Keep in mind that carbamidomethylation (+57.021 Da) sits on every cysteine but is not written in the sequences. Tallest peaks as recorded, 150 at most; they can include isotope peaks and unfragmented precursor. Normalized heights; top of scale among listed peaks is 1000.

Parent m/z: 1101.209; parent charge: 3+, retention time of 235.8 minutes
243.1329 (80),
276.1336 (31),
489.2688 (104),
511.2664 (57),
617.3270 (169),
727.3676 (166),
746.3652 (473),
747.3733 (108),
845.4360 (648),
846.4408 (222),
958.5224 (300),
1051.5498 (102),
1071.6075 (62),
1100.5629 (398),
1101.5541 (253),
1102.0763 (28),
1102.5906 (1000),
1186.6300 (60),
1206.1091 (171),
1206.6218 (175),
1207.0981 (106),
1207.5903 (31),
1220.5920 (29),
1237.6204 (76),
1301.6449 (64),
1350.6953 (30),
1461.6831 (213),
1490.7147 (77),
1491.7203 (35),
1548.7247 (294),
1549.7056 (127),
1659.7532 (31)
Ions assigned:
* 243.1329 = b2
* 276.1336 = internal-FQ
* 489.2688 = y4
* 511.2664 = internal-PNLW
* 617.3270 = y5
* 727.3676 = b6
* 746.3652 = y6
* 747.3733 = y6 iso1
* 845.4360 = y7
* 846.4408 = y7 iso1
* 958.5224 = y8
* 1051.5498 = b9
* 1071.6075 = y9
* 1186.6300 = y10
* 1220.5920 = b10-NH3
* 1237.6204 = b10
* 1301.6449 = y11
* 1350.6953 = b11
* 1461.6831 = y12
* 1548.7247 = y13
* 1659.7532 = y14-NH3
Shortlist:
1. EILENQPNLWIFQQSCDDLIVEQDQVK [0.99]
Modifications: only the fixed ones; Elemental formula: C145H225N37O49S; Theoretical neutral mass: 3300.5973 Da; Matched intensity: 58%; Bond coverage: 15 of 26; Protein match: tRNA uridine 5-carboxymethylaminomethyl modification enzyme MnmG (mnmG, Q88RW8); Position in protein: 111-137; Taxon: Pseudomonas putida; Precursor neutral mass: 3300.605 Da; Order not fixed by the main ion series: E1-I2, L3-Q6, P7-L9, F12-Q14, D24-K27

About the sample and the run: The origin of the sample is Pseudomonas putida KT2440. Recorded for this sample: strain: PaW85 (KT2440 isogenic); material: whole cells; genotype: wild type; medium: M9 glucose + casamino acids; time: mid-log phase. Enzyme used for proteolysis: trypsin. Acquired on LTQ Orbitrap XL.